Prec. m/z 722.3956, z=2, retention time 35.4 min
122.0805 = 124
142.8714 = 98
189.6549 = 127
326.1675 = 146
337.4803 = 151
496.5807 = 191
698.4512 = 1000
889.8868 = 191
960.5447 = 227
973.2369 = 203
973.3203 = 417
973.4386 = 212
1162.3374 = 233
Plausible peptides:
- ASPDLFDPLILSR (60%)
Peak assignments: 698.4512 is y6, 960.5447 is y8

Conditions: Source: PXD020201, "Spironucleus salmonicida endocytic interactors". The sample comes from Spironucleus salmonicida. The sample: extract: native anti-HA co-immunoprecipitation eluate. Enzyme used for proteolysis: trypsin. The mass spectrometer was Orbitrap Fusion Lumos.